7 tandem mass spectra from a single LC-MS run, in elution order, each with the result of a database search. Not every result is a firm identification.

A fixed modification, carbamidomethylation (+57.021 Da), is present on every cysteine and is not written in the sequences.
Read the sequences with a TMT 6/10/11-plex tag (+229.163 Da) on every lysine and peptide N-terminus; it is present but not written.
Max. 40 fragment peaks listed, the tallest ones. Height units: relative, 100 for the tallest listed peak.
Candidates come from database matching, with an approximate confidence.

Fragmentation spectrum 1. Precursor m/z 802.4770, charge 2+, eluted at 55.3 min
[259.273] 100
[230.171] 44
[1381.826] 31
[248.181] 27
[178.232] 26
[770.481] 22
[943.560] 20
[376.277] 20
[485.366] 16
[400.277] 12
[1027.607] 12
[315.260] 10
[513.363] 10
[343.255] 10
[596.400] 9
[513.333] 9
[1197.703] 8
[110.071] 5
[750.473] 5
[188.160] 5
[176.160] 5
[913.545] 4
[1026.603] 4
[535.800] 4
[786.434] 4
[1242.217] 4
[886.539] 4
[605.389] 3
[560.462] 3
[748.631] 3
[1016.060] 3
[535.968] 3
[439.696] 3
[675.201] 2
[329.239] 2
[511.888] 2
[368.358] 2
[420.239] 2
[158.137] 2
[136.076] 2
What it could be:
* IGIM(ox)PGYIHK isolated at M+1: 0.98
Mods: oxidation on M4 | Molecular formula: C69[13C]8H125N15[15N]2O17S | Intensity explained: 37% | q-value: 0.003 | Source protein: Succinate--CoA ligase [ADP-forming] subunit alpha (sucD, P80865) | Taxon: Bacillus subtilis | Observed mass: 1602.939 Da (M+1 peak)
Peak identities:
[259.273] 100 [none]
[230.171] 44 [tag ion]
[1381.826] 31 [none]
[248.181] 27 [none]
[178.232] 26 [none]
[770.481] 22 [none]
[943.560] 20 [y6]
[376.277] 20 [y1]
[485.366] 16 [a3]
[400.277] 12 [b2]
[1027.607] 12 [none]
[315.260] 10 [a1]
[513.363] 10 [b3]
[343.255] 10 [b1]
[596.400] 9 [b4-64]
[513.333] 9 [y2]
[1197.703] 8 [none]
[110.071] 5 [imm. H]
[750.473] 5 [b6-64]
[188.160] 5 [none]
[176.160] 5 [none]
[913.545] 4 [none]
[1026.603] 4 [none]
[535.800] 4 [none]
[786.434] 4 [none]
[1242.217] 4 [none]
[886.539] 4 [none]
[605.389] 3 [none]
[560.462] 3 [none]
[748.631] 3 [none]
[1016.060] 3 [none]
[535.968] 3 [none]
[439.696] 3 [none]
[675.201] 2 [none]
[329.239] 2 [none]
[511.888] 2 [none]
[368.358] 2 [none]
[420.239] 2 [none]
[158.137] 2 [none]
[136.076] 2 [imm. Y]

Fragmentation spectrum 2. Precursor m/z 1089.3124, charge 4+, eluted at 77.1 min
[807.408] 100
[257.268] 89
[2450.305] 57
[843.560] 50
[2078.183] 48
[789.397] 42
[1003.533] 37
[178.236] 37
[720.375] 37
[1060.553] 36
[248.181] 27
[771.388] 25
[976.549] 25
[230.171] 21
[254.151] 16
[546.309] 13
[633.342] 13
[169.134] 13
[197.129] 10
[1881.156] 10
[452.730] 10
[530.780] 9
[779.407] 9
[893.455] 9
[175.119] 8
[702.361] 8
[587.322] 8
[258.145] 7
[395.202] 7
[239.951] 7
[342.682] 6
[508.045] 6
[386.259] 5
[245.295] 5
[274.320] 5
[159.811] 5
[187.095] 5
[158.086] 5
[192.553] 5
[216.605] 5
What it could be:
* TTNSSSPVGLSSSVTGFPCDKTFGTM(ox)WSDTKPIR isolated at M+2: 0.50
* TTNSSSPVGLSSSVTGFPCDKTFGTMW(ox)SDTKPIR isolated at M+2: 0.10
* none of these: 0.40
Too few site-determining ions to place the modification firmly.
Observed mass: 4353.220 Da (M+2 peak)
Peak identities (first sequence):
[807.408] 100 [b6]
[257.268] 89 [none]
[2450.305] 57 [y17-64]
[843.560] 50 [y5]
[2078.183] 48 [y14-64]
[789.397] 42 [b6-18]
[1003.533] 37 [b8]
[178.236] 37 [none]
[720.375] 37 [b5]
[1060.553] 36 [b9]
[248.181] 27 [none]
[771.388] 25 [none]
[976.549] 25 [none]
[230.171] 21 [tag ion]
[254.151] 16 [internal PVG]
[546.309] 13 [b3]
[633.342] 13 [b4]
[169.134] 13 [internal PV-28]
[197.129] 10 [internal PV]
[1881.156] 10 [none]
[452.730] 10 [none]
[530.780] 9 [none]
[779.407] 9 [a6]
[893.455] 9 [none]
[175.119] 8 [y1]
[702.361] 8 [b5-18]
[587.322] 8 [none]
[258.145] 7 [internal GLS]
[395.202] 7 [none]
[239.951] 7 [none]
[342.682] 6 [none]
[508.045] 6 [none]
[386.259] 5 [none]
[245.295] 5 [none]
[274.320] 5 [none]
[159.811] 5 [none]
[187.095] 5 [none]
[158.086] 5 [none]
[192.553] 5 [none]
[216.605] 5 [none]

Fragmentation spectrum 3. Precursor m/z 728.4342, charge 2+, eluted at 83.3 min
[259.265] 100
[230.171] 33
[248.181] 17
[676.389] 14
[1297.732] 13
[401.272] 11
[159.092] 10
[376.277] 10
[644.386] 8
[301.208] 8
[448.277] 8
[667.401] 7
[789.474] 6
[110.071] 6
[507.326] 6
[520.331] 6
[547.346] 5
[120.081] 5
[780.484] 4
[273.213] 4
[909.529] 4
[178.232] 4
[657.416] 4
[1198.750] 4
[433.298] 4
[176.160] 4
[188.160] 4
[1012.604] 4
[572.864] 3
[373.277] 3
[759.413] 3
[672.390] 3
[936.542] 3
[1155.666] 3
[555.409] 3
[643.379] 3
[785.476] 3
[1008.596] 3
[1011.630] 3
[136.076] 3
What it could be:
* AFVEIFSGK: 0.99
Mods: only the fixed ones | Molecular formula: C64[13C]8H112N12[15N]2O17 | Mass error: -0.0 ppm | Intensity explained: 36% | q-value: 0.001 | Source protein: Polyribonucleotide nucleotidyltransferase (pnp, P50849) | Taxon: Bacillus subtilis | Observed mass: 1454.854 Da
Peak identities:
[259.265] 100 [none]
[230.171] 33 [tag ion]
[248.181] 17 [none]
[676.389] 14 [b4]
[1297.732] 13 [none]
[401.272] 11 [none]
[159.092] 10 [none]
[376.277] 10 [y1]
[644.386] 8 [none]
[301.208] 8 [b1]
[448.277] 8 [b2]
[667.401] 7 [y4]
[789.474] 6 [b5]
[110.071] 6 [none]
[507.326] 6 [none]
[520.331] 6 [y3]
[547.346] 5 [b3]
[120.081] 5 [imm. F]
[780.484] 4 [y5]
[273.213] 4 [a1]
[909.529] 4 [y6]
[178.232] 4 [none]
[657.416] 4 [none]
[1198.750] 4 [none]
[433.298] 4 [y2]
[176.160] 4 [none]
[188.160] 4 [none]
[1012.604] 4 [none]
[572.864] 3 [none]
[373.277] 3 [none]
[759.413] 3 [none]
[672.390] 3 [none]
[936.542] 3 [b6]
[1155.666] 3 [y8]
[555.409] 3 [none]
[643.379] 3 [none]
[785.476] 3 [none]
[1008.596] 3 [y7]
[1011.630] 3 [none]
[136.076] 3 [none]

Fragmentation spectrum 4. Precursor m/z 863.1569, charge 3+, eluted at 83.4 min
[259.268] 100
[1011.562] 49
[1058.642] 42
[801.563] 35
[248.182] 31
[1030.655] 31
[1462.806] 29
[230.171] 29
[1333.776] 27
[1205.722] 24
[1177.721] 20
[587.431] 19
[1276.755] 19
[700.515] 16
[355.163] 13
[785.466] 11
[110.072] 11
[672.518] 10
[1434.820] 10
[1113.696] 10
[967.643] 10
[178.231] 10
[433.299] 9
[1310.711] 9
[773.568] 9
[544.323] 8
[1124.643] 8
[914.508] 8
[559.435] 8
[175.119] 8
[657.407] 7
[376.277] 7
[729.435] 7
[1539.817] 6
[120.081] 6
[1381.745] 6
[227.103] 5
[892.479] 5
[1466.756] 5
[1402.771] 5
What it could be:
* KITPCFAGELPEQLAALNR isolated at M+1: 0.99
Mods: only the fixed ones | Molecular formula: C110[13C]8H194N28[15N]2O32S | Intensity explained: 68% | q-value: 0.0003 | Source protein: Alpha-galactosidase (melA, O34645) | Taxon: Bacillus subtilis | Observed mass: 2586.449 Da (M+1 peak)
Peak identities:
[259.268] 100 [none]
[1011.562] 49 [y9]
[1058.642] 42 [b5]
[801.563] 35 [b3]
[248.182] 31 [none]
[1030.655] 31 [a5]
[1462.806] 29 [b9]
[230.171] 29 [tag ion]
[1333.776] 27 [b8]
[1205.722] 24 [b6]
[1177.721] 20 [a6]
[587.431] 19 [b1]
[1276.755] 19 [b7]
[700.515] 16 [b2]
[355.163] 13 [internal PEQ]
[785.466] 11 [y7]
[110.072] 11 [none]
[672.518] 10 [a2]
[1434.820] 10 [a9]
[1113.696] 10 [none]
[967.643] 10 [none]
[178.231] 10 [none]
[433.299] 9 [none]
[1310.711] 9 [y12]
[773.568] 9 [a3]
[544.323] 8 [y5]
[1124.643] 8 [y10]
[914.508] 8 [y8]
[559.435] 8 [a1]
[175.119] 8 [y1]
[657.407] 7 [y6]
[376.277] 7 [none]
[729.435] 7 [none]
[1539.817] 6 [none]
[120.081] 6 [imm. F]
[1381.745] 6 [y13]
[227.103] 5 [internal PE]
[892.479] 5 [none]
[1466.756] 5 [none]
[1402.771] 5 [none]

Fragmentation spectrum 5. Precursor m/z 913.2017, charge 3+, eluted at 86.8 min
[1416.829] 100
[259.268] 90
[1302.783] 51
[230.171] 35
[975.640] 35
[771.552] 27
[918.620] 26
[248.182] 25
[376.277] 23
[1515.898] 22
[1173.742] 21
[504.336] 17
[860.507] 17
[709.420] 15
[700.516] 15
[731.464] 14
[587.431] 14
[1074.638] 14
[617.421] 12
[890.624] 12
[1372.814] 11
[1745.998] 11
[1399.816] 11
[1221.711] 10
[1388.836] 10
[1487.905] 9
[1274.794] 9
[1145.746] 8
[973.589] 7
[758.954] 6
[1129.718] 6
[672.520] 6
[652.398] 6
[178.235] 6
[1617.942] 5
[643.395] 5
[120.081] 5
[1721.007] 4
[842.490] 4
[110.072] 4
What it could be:
* KIAFGPTENVFTIENLQK isolated at M+1: 0.99
Mods: only the fixed ones | Molecular formula: C118[13C]12H209N26[15N]3O34 | Intensity explained: 73% | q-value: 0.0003 | Source protein: Manganese transport system ATP-binding protein MntB (mntB, O34338) | Taxon: Bacillus subtilis | Observed mass: 2736.583 Da (M+1 peak)
Peak identities:
[1416.829] 100 [b9]
[259.268] 90 [none]
[1302.783] 51 [b8]
[230.171] 35 [tag ion]
[975.640] 35 [b5]
[771.552] 27 [b3]
[918.620] 26 [b4]
[248.182] 25 [none]
[376.277] 23 [y1]
[1515.898] 22 [b10]
[1173.742] 21 [b7]
[504.336] 17 [y2]
[860.507] 17 [y5]
[709.420] 15 [none]
[700.516] 15 [b2]
[731.464] 14 [y4]
[587.431] 14 [b1]
[1074.638] 14 [y7]
[617.421] 12 [y3]
[890.624] 12 [a4]
[1372.814] 11 [none]
[1745.998] 11 [b12-18]
[1399.816] 11 [none]
[1221.711] 10 [y8]
[1388.836] 10 [a9]
[1487.905] 9 [a10]
[1274.794] 9 [a8]
[1145.746] 8 [a7]
[973.589] 7 [y6]
[758.954] 6 [none]
[1129.718] 6 [none]
[672.520] 6 [a2]
[652.398] 6 [none]
[178.235] 6 [none]
[1617.942] 5 [none]
[643.395] 5 [none]
[120.081] 5 [imm. F]
[1721.007] 4 [none]
[842.490] 4 [y5-18]
[110.072] 4 [none]

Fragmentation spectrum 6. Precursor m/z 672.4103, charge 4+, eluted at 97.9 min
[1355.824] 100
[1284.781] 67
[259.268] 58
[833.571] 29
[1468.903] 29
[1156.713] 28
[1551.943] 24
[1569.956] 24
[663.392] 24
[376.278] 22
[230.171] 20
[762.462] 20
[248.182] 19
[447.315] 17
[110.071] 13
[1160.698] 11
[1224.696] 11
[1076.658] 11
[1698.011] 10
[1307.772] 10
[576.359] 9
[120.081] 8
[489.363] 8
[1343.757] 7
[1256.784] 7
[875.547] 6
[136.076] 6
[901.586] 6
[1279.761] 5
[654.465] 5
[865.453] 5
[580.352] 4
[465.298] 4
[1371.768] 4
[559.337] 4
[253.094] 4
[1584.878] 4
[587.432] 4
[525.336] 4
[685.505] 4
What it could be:
* KVFPPEQAITQLIVSEAK isolated at M+1: 0.50
* KVFPPEQAITQIIVSEAK isolated at M+1: 0.50
The sequence fits with Ile and with Leu.
Observed mass: 2685.612 Da (M+1 peak)
Peak identities (first sequence):
[1355.824] 100 [b8]
[1284.781] 67 [b7]
[259.268] 58 [none]
[833.571] 29 [b3]
[1468.903] 29 [b9]
[1156.713] 28 [b6]
[1551.943] 24 [b10-18]
[1569.956] 24 [b10]
[663.392] 24 [y4]
[376.278] 22 [y1]
[230.171] 20 [tag ion]
[762.462] 20 [y5]
[248.182] 19 [none]
[447.315] 17 [y2]
[110.071] 13 [none]
[1160.698] 11 [none]
[1224.696] 11 [none]
[1076.658] 11 [none]
[1698.011] 10 [b11]
[1307.772] 10 [none]
[576.359] 9 [y3]
[120.081] 8 [imm. F]
[489.363] 8 [none]
[1343.757] 7 [none]
[1256.784] 7 [a7]
[875.547] 6 [y6]
[136.076] 6 [none]
[901.586] 6 [none]
[1279.761] 5 [none]
[654.465] 5 [none]
[865.453] 5 [none]
[580.352] 4 [none]
[465.298] 4 [none]
[1371.768] 4 [none]
[559.337] 4 [y3-17]
[253.094] 4 [none]
[1584.878] 4 [none]
[587.432] 4 [b1]
[525.336] 4 [none]
[685.505] 4 [none]

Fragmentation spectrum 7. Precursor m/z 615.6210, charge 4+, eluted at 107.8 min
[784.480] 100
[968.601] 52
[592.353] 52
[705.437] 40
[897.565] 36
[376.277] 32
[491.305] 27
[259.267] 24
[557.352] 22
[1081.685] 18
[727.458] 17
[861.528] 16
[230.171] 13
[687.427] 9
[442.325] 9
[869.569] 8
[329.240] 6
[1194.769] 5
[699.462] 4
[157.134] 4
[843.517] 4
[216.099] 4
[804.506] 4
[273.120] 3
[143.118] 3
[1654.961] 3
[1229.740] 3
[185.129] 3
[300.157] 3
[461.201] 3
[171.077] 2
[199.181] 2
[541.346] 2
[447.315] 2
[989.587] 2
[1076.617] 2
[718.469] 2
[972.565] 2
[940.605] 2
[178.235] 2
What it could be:
* VLN(deam)GLGIAIISTSQGVLTDK isolated at M+1: 0.90
Mods: deamidation on N3 | Molecular formula: C104[13C]8H194N24[15N]2O34 | Intensity explained: 91% | Source protein: Small ribosomal subunit protein uS8 (rpsH, P12879) | Taxon: Bacillus subtilis | Observed mass: 2458.455 Da (M+1 peak)
Peak identities:
[784.480] 100 [b6]
[968.601] 52 [b8]
[592.353] 52 [y3]
[705.437] 40 [y4]
[897.565] 36 [b7]
[376.277] 32 [y1]
[491.305] 27 [y2]
[259.267] 24 [none]
[557.352] 22 [b3]
[1081.685] 18 [b9]
[727.458] 17 [b5]
[861.528] 16 [y6]
[230.171] 13 [tag ion]
[687.427] 9 [y4-18]
[442.325] 9 [b2]
[869.569] 8 [a7]
[329.240] 6 [b1]
[1194.769] 5 [b10]
[699.462] 4 [a5]
[157.134] 4 [internal IA-28]
[843.517] 4 [y6-18]
[216.099] 4 [internal SQ]
[804.506] 4 [y5]
[273.120] 3 [internal SQG]
[143.118] 3 [none]
[1654.961] 3 [b15]
[1229.740] 3 [prec^2]
[185.129] 3 [internal IA]
[300.157] 3 [none]
[461.201] 3 [none]
[171.077] 2 [none]
[199.181] 2 [none]
[541.346] 2 [none]
[447.315] 2 [none]
[989.587] 2 [y7]
[1076.617] 2 [y8]
[718.469] 2 [none]
[972.565] 2 [y7-17]
[940.605] 2 [a8]
[178.235] 2 [none]

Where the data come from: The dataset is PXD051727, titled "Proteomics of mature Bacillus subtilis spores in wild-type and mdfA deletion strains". The sample was taken from Bacillus subtilis PY79. Recorded for this sample: strain: PY79; material: mature spores; extract: high pH reversed-phase peptide fraction; fraction: 7. Proteolysis was carried out with trypsin. The mass spectrometer used for acquisition was Orbitrap Fusion.